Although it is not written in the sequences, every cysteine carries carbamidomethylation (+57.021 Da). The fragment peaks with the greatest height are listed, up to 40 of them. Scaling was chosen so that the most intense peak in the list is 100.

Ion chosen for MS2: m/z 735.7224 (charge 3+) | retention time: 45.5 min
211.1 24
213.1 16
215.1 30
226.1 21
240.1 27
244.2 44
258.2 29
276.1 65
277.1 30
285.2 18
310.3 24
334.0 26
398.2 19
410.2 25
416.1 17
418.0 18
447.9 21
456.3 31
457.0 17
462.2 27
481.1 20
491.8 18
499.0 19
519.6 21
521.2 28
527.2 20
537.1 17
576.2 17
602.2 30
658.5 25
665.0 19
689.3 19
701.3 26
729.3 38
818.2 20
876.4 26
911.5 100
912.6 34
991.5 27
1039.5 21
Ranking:
* ASGSLTISGSSAM(ox)QPLVLAAAEK	0.90
Molecular formula: C93H161N25O34S | Calculated monoisotopic mass: 2204.1358 Da | Bond coverage: 6 of 22 | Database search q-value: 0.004 | Protein: Phosphate-binding protein PstS (pstS, P46338) | Location: 42-64 | Protein's organism: Bacillus subtilis | Order not shown by the fragments: A1-L5, T6-M13, P15-L16, L18-A21, E22-K23
Fragment annotation:
211.1 24 ?
213.1 16 ?
215.1 30 ?
226.1 21 ?
240.1 27 ?
244.2 44 ?
258.2 29 ?
276.1 65 y2
277.1 30 ?
285.2 18 ?
310.3 24 ?
334.0 26 ?
398.2 19 b5-H2O
410.2 25 ?
416.1 17 b5
418.0 18 ?
447.9 21 ?
456.3 31 y9++
457.0 17 ?
462.2 27 ?
481.1 20 ?
491.8 18 ?
499.0 19 ?
519.6 21 ?
521.2 28 ?
527.2 20 ?
537.1 17 ?
576.2 17 ?
602.2 30 y6
658.5 25 ?
665.0 19 ?
689.3 19 a8
701.3 26 y7
729.3 38 ?
818.2 20 ?
876.4 26 ?
911.5 100 y9
912.6 34 y9 M+1
991.5 27 ?
1039.5 21 y10

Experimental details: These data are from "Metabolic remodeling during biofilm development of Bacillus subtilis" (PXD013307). Taxon: Bacillus subtilis subsp. subtilis NCIB 3610 = ATCC 6051 = DSM 10. Sample conditions: strain: NCIB 3610; material: pellicle biofilm cells; time: 32 h. Cleaved with trypsin. The fragmentation method was HCD. Low-resolution MS/MS; allow 0.5 m/z on fragment masses.